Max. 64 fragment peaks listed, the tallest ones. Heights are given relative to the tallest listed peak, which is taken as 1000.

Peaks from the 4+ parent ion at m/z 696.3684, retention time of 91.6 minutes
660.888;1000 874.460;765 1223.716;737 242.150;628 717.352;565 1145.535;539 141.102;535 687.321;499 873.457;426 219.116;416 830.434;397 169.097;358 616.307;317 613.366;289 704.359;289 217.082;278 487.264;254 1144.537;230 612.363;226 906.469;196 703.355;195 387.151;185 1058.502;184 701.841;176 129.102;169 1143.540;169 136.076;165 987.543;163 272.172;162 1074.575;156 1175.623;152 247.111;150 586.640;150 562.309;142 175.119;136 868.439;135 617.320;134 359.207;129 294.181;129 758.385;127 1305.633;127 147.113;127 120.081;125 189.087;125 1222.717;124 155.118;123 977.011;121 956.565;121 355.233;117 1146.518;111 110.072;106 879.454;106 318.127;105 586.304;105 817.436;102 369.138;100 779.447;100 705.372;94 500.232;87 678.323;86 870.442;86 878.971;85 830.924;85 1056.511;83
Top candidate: IQIPDEYKGHHVLEPPVITEQSPR, probability 0.90
Monoisotopic mass: 2781.4450 Da
Bonds covered: 11 of 23
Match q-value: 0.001
Neutral mass: 2781.444 Da
Residues the ladder does not order: I1-Q2, P4-E14, P16-V17
Explained peaks: 110.072 immonium H | 136.076 immonium Y | 175.119 y(1) | 242.150 b(2) | 272.172 y(2) | 294.181 int(PPV) | 355.233 b(3) | 359.207 y(3) | 487.264 y(4) | 562.309 y(10) 2+ | 586.304 b(15) 3+ | 586.640 b(15) 3+ 13C | 616.307 y(5) | 717.352 y(6) | 830.434 y(7) | 870.442 b(15)-NH3 2+ | 977.011 b(17) 2+

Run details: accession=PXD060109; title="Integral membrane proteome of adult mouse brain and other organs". The sample was prepared from Mus musculus. Sample details: genotype: wild type; material: forebrain; extract: integral membrane fraction (carbonate-extracted); time: adult. Protease: trypsin.